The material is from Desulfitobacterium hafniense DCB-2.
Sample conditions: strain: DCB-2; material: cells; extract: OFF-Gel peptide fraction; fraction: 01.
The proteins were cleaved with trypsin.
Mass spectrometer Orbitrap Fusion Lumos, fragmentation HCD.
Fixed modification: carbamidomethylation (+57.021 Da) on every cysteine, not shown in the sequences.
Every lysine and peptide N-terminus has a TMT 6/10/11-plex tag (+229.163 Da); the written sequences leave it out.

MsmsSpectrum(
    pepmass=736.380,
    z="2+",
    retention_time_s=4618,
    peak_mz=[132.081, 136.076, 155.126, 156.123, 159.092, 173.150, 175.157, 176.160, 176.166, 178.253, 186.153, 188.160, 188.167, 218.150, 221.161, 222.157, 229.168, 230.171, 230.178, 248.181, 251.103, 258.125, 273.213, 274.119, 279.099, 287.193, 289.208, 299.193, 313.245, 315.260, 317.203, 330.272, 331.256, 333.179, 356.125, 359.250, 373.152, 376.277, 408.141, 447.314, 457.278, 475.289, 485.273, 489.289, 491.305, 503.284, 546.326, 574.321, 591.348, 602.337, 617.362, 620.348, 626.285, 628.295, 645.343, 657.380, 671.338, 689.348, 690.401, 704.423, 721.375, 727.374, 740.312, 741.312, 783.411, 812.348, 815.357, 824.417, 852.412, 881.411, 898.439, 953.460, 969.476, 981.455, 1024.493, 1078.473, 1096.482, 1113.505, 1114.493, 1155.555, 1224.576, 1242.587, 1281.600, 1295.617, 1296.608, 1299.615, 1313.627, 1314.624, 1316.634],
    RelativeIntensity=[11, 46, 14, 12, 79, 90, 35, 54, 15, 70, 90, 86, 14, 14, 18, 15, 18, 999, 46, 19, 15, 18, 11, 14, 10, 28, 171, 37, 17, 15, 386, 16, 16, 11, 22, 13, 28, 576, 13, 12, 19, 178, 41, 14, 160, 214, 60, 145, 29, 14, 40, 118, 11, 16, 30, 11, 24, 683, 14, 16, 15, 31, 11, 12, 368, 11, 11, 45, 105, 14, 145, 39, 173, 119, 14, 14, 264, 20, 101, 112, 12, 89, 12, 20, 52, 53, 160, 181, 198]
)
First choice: SWADYEDK
Posterior probability: 99%
Explained intensity: 73% | Bond coverage: 7 of 7 | Observed mass: 1470.745 Da | Order not shown by the fragments: none
Peak identities:
376.28 → y1
491.31 → y2
620.35 → y3
783.41 → y4
898.44 → y5
969.48 → y6
1155.56 → y7
317.20 → b1
503.28 → b2
574.32 → b3
689.35 → b4
852.41 → b5
981.46 → b6
1096.48 → b7
359.25 → y1-NH3
602.34 → y3-H2O
881.41 → y5-NH3
485.27 → b2-H2O
671.34 → b4-H2O
1078.47 → b7-H2O
289.21 → a1
475.29 → a2
546.33 → a3
824.42 → a5
953.46 → a6
727.37 → p-H2O 2+
251.10 → int. DY-CO
258.13 → int. WA
279.10 → int. DY
373.15 → int. WAD
408.14 → int. DYE
136.08 → imm(Y)
159.09 → imm(W)
230.17 → whole tag